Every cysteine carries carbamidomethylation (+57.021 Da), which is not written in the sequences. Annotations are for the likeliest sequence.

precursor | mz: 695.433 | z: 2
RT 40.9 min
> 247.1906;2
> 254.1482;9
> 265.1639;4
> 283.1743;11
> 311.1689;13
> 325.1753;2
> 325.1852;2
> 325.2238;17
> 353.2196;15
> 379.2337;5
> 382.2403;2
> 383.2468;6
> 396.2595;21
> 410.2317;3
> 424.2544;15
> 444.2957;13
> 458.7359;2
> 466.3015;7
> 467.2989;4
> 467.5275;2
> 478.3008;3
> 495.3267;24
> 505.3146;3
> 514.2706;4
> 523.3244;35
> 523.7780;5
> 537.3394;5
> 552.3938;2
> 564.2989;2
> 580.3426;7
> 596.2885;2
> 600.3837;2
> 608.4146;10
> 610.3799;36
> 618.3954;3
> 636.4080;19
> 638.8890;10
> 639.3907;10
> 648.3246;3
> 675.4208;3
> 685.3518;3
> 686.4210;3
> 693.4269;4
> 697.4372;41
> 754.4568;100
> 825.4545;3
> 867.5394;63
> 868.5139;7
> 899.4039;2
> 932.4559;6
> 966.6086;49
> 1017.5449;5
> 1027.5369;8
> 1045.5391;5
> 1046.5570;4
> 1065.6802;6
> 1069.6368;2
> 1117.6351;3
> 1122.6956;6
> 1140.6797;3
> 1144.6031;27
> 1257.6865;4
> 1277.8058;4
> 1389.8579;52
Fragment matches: 754.46 y8+, 867.54 y9+, 1389.86 precursor+, 966.61 y10+, 697.44 y7+, 610.38 y13++, 523.32 b6+, 495.33 a6+, 396.26 a5+, 636.41 b7+, 424.25 b5+, 353.22 int(PGVV), 311.17 int(GPGV), 444.30 y4+, 608.41 a7+, 638.89 y14++, 639.39 y14++ isotope, 254.15 int(PGV), 466.30 int(PGVVI), 1122.70 y12+, 1065.68 y11+, 693.43 b8+, 686.42 precursor-H2O++, 675.42 b8-H2O+, 618.40 b7-H2O+, 505.31 b6-H2O+, 600.38 y6+, 325.19 b4+
Sequence: IGPGVVIGPGVVIGR, probability 99%
Mods: none
Monoisotopic mass: 1388.8504 Da
Source protein: UDP-3-O-acylglucosamine N-acyltransferase (lpxD, B8GWR3)
Protein positions: 146-160
Species: Caulobacter vibrioides
Neutral mass: 1388.851 Da
Order not shown by the fragments: G10-V11, V12-R15

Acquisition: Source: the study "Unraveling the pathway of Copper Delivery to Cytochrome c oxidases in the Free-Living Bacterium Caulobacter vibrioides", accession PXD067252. The analysed material came from Caulobacter vibrioides NA1000. The sample: strain: NA1000; material: whole cells. Protease used: trypsin. Mass spectrometer: timsTOF Pro.